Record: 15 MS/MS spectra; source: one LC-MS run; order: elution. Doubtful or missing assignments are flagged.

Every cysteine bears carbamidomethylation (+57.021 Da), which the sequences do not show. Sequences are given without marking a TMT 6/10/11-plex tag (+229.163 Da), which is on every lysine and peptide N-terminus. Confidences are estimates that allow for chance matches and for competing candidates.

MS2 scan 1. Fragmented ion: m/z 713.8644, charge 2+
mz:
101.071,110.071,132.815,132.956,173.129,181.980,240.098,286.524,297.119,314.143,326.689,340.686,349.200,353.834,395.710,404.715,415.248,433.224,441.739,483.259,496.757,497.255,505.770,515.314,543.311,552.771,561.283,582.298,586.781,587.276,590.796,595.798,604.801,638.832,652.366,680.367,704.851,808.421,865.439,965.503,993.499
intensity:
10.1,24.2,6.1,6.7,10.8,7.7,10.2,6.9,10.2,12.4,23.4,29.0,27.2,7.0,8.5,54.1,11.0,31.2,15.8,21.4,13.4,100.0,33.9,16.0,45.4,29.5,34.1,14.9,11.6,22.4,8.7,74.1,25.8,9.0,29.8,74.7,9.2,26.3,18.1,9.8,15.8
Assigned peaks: no ion series assigned
Best match: none found

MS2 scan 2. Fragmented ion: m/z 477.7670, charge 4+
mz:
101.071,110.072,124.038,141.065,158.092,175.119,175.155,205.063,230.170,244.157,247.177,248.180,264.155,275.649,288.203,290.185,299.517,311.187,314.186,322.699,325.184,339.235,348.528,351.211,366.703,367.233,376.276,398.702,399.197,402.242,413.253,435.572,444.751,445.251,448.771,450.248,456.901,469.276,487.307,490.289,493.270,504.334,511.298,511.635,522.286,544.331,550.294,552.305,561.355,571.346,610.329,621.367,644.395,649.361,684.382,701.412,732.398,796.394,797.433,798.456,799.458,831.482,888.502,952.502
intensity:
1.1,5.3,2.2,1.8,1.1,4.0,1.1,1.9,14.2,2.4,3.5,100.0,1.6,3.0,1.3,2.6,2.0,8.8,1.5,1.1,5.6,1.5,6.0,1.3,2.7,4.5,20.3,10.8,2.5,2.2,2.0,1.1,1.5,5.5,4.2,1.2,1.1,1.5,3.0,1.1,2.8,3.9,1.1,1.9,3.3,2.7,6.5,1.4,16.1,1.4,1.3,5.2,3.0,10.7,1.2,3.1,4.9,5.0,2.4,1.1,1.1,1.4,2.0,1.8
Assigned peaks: no ion series assigned
Best match: not identified

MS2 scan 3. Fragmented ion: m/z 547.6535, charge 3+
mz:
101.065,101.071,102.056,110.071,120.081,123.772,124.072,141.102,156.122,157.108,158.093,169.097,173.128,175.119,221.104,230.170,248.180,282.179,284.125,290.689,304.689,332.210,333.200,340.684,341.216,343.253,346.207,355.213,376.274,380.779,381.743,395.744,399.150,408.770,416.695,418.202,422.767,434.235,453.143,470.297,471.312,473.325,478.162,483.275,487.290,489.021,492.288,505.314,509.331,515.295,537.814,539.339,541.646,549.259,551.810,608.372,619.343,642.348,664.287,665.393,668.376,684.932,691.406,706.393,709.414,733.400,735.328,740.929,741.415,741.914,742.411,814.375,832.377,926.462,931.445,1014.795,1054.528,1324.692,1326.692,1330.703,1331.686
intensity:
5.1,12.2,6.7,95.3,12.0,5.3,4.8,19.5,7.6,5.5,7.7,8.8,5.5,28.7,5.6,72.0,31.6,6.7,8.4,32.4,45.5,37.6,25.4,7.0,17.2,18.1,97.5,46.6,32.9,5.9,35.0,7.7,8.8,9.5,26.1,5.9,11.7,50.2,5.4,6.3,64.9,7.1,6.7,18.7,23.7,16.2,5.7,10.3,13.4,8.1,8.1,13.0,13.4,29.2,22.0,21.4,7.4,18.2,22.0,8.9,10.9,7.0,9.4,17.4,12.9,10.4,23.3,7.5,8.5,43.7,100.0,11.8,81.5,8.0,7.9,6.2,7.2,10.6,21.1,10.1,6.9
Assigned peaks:
- 101.071: immonium Q
- 102.056: immonium E
- 230.170: cleaved tag
- 376.274: y1
- 422.767: b3^2
- 487.290: b4^2
- 539.339: y2
- 541.646: prec-H2O^3
- 551.810: b5^2
- 668.376: y3
- 926.462: y5
- 1054.528: y6
Best match: KQEEEYK
Confidence: good
Modifications: only the fixed ones; Formula: C65[13C]12H124N13[15N]3O22; Error: -0.2 ppm; Residues the ladder does not order: none

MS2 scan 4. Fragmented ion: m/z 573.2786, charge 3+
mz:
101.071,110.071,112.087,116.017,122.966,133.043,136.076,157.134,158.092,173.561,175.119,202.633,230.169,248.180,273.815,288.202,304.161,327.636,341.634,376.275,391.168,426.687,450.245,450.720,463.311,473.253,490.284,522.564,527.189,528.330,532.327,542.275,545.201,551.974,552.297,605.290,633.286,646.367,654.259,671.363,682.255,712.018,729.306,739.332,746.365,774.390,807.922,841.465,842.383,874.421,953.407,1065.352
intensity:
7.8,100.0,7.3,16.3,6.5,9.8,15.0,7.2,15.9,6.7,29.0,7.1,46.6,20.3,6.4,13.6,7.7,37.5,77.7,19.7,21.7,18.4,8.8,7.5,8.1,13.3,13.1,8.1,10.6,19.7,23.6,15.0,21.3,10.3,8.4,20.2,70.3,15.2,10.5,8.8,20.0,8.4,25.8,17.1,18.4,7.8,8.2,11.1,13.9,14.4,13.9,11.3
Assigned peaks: no ion series assigned
Best match: unassigned

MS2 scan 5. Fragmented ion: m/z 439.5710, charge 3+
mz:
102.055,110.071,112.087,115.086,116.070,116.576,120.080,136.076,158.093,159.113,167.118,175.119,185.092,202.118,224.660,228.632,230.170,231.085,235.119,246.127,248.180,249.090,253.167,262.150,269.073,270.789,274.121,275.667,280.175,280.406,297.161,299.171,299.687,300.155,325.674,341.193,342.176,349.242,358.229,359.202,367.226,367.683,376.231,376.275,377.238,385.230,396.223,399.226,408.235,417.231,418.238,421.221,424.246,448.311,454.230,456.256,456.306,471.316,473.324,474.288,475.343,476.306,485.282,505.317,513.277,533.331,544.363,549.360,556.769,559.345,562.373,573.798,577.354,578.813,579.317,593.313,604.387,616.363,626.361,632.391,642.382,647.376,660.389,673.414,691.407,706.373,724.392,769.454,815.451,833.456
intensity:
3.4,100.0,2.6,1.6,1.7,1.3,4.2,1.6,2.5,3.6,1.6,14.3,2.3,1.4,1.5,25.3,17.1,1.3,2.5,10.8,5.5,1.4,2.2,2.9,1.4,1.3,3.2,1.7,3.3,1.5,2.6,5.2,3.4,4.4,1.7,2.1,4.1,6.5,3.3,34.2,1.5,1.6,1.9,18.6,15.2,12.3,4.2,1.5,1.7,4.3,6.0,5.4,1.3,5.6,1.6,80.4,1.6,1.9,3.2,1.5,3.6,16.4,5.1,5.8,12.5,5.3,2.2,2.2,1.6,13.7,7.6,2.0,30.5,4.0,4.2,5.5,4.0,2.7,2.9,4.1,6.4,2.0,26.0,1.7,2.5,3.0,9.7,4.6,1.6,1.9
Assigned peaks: no ion series assigned
Best match: none found

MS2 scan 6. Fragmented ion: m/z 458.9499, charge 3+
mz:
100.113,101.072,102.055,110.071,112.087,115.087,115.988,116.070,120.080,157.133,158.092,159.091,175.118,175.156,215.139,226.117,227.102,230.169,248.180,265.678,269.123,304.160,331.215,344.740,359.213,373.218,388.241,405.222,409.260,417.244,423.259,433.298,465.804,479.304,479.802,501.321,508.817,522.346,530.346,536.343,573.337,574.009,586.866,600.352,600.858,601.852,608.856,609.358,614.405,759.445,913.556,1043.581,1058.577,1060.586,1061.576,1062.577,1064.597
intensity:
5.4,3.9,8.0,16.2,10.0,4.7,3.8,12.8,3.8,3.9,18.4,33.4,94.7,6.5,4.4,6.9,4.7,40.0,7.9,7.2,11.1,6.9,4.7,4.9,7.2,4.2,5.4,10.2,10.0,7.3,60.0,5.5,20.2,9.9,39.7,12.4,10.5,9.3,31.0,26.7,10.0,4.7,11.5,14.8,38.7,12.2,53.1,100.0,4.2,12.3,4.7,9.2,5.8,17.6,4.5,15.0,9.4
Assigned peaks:
- 102.055: immonium E
- 112.087: immonium R-NH3
- 158.092: y1-NH3
- 175.118: y1
- 230.169: cleaved tag
- 304.160: y2
- 331.215: a1
- 359.213: b1
- 417.244: y3
- 423.259: b3^2
- 479.802: b4^2
- 508.817: y6^2
- 536.343: b5^2
- 600.858: b6^2
Best match: EKEILER
Confidence: speculative
Alternative assignments: EKELLER [speculative]
Mass alone cannot separate the I and L versions.

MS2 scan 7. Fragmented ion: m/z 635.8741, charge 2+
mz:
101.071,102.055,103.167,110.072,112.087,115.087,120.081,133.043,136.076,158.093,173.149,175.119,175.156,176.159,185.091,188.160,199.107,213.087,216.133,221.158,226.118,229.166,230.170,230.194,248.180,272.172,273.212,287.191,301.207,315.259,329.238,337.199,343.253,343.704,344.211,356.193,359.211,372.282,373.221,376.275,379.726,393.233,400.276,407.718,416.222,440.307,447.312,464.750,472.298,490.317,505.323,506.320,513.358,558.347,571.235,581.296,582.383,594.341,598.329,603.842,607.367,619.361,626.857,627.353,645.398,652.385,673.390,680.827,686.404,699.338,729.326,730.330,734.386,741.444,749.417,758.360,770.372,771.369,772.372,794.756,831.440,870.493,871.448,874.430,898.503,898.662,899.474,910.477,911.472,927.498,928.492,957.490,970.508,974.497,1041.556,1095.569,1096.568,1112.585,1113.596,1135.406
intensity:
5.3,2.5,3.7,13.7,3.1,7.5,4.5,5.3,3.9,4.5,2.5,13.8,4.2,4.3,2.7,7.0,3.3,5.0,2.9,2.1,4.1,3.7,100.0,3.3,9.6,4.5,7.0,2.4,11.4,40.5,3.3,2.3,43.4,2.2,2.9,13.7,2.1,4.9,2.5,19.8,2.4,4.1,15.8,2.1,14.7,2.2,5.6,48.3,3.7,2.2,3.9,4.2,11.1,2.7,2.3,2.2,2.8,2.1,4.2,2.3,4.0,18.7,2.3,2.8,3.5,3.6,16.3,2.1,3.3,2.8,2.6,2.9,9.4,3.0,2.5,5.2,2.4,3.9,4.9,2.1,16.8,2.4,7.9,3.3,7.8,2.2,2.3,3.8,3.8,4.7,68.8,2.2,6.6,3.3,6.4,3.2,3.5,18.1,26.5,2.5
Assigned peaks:
- 102.055: immonium E
- 230.170: cleaved tag
- 315.259: a1
- 343.253: b1
- 376.275: y1
- 416.222: y5^2
- 440.307: b2
- 464.750: y6^2
- 619.361: y3
- 652.385: b4
- 734.386: y4
- 831.440: y5
- 910.477: y6-H2O
- 911.472: y6-NH3
- 928.492: y6
Best match: IPPDNEK
Confidence: fair
Probable co-eluting peptide: AVLCPQPTR (2+), giving y1 175.119, y3 373.221, b2 400.276, b3 513.358, y5 598.329, b4 673.390, y6 758.360, y7 871.448, b6 898.503, y8 970.508

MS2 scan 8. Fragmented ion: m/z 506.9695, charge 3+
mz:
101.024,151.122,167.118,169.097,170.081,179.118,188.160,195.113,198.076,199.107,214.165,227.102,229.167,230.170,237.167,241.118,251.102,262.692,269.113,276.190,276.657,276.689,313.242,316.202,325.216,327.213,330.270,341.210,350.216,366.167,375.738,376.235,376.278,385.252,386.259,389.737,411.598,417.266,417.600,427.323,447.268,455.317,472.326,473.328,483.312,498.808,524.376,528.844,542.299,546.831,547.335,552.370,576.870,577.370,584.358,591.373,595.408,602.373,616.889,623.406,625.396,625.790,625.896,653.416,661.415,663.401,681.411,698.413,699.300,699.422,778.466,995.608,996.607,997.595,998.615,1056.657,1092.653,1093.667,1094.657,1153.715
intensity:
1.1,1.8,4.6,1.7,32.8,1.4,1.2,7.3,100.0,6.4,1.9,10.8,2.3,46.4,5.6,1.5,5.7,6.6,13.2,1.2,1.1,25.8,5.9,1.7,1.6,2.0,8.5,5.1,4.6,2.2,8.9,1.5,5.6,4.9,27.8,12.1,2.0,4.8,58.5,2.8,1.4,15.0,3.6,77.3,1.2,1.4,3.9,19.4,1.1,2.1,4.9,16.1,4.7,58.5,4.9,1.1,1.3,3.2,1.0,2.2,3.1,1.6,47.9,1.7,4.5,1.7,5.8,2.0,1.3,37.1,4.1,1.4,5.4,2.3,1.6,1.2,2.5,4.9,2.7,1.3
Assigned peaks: no ion series assigned
Best match: unassigned

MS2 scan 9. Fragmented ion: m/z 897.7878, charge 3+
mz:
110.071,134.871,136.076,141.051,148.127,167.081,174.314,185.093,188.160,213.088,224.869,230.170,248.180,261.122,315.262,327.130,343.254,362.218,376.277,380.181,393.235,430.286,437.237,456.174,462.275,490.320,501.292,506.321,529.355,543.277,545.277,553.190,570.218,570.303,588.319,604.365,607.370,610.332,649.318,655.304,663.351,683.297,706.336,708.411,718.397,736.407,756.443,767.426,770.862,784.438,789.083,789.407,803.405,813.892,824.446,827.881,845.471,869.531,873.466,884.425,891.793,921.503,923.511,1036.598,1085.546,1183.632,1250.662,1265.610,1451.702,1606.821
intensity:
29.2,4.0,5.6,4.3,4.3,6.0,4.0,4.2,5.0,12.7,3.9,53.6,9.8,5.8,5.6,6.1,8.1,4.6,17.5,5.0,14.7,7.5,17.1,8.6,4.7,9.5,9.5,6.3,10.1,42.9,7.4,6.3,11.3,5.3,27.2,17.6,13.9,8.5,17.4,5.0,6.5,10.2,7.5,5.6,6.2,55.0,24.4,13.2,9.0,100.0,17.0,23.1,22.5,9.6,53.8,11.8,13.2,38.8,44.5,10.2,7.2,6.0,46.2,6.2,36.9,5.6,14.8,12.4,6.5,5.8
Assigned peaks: no ion series assigned
Best match: no confident match

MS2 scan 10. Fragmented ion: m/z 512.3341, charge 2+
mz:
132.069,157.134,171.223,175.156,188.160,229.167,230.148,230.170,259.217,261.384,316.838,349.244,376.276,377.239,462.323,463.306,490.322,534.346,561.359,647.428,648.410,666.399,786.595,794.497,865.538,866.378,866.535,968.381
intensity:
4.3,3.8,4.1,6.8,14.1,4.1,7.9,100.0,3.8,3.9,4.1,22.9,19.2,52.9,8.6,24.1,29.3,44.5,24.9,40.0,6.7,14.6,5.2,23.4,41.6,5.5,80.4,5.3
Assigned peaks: no ion series assigned
Best match: no peptide assigned

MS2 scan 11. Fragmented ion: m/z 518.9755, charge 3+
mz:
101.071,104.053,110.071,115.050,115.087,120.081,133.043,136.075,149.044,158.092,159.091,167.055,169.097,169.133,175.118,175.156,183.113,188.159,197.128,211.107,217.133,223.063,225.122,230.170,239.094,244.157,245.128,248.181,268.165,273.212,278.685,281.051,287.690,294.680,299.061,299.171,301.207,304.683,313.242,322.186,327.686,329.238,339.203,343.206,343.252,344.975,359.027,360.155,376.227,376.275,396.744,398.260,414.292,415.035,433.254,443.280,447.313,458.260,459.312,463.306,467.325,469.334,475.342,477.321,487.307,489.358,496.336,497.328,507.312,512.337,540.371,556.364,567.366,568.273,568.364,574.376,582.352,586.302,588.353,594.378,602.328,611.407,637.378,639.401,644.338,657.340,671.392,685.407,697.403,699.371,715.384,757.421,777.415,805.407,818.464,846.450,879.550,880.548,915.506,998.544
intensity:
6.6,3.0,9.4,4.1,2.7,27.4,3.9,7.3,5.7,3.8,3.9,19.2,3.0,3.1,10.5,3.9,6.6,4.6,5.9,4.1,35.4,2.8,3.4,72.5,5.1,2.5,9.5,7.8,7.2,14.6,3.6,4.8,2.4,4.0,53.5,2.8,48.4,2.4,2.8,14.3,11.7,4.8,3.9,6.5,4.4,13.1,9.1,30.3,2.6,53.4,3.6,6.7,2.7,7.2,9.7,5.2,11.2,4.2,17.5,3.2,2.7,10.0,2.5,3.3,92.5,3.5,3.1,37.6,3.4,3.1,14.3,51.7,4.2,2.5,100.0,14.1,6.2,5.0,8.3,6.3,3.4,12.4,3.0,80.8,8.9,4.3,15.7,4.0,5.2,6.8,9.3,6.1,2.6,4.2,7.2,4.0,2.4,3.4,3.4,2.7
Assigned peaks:
- 230.170: cleaved tag
- 294.680: y3^2
- 329.238: b1
- 343.206: y4^2
- 376.275: y1
- 487.307: a3
- 588.353: y3
- 644.338: b4
- 685.407: y4
- 757.421: b5
Best match: VGEELLPPDK
Confidence: speculative

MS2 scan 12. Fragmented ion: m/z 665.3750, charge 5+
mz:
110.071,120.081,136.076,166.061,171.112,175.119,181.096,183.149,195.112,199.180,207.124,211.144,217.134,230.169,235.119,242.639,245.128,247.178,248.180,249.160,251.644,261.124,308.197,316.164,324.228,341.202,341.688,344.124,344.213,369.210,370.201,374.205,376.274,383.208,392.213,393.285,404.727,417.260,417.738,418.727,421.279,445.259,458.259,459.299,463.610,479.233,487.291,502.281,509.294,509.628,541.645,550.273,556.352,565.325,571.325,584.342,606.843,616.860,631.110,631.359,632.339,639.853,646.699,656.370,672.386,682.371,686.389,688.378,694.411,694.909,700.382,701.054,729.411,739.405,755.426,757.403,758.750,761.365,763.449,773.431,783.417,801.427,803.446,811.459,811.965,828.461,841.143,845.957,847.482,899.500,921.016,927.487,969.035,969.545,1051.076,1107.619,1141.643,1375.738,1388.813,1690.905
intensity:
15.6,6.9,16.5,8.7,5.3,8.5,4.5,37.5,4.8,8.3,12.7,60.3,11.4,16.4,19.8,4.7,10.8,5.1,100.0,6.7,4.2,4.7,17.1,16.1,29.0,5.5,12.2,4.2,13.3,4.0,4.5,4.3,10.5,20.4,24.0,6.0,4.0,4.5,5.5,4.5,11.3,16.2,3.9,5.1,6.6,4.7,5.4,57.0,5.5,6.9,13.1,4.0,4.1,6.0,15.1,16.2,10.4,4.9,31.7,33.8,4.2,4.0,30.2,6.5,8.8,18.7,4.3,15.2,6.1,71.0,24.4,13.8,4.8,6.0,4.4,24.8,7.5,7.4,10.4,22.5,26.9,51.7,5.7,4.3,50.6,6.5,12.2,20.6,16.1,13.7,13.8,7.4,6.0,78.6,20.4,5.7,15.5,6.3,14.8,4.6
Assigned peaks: no ion series assigned
Best match: no confident match

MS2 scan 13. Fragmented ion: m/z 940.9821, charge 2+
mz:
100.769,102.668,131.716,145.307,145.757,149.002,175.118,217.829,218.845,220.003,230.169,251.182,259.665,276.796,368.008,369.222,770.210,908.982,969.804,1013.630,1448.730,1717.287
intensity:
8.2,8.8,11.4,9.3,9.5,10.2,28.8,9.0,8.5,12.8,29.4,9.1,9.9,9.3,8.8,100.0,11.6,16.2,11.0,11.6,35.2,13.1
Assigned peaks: no ion series assigned
Best match: unassigned

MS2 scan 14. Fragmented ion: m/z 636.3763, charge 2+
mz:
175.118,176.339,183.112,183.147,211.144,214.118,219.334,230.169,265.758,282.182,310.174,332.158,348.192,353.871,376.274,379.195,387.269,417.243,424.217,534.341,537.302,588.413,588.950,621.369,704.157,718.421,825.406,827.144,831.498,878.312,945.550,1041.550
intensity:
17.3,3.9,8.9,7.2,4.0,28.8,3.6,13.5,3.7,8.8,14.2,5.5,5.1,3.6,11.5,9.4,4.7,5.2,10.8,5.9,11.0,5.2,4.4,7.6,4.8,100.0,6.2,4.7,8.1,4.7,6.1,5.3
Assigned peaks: no ion series assigned
Best match: no reliable match

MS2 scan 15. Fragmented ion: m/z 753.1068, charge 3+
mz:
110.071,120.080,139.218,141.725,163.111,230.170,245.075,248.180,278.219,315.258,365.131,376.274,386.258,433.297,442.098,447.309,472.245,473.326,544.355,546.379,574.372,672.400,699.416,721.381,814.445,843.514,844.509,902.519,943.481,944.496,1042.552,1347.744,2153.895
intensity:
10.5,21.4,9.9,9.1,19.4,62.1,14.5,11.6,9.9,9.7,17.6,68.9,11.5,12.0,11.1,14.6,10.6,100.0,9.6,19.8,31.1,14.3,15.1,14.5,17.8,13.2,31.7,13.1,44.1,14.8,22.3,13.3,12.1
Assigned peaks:
- 230.170: cleaved tag
- 245.075: internal DE
- 376.274: y1
- 473.326: y2
- 574.372: y3
- 699.416: b4
- 814.445: b5
- 943.481: b6
- 1042.552: b7
Best match: NEILDEVISLTQVTPK
Confidence: good
Modifications: only the fixed ones; Formula: C95[13C]8H175N21[15N]2O32; Error: +0.1 ppm; Residues the ladder does not order: N1-L4, I8-V13

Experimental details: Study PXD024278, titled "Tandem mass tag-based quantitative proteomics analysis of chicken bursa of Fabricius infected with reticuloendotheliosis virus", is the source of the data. The sample originates from Gallus gallus. Recorded for this sample: strain: specific-pathogen-free chicken; material: bursa of Fabricius; fraction: 5. The protease used was trypsin. Acquisition: HCD on Q Exactive Plus.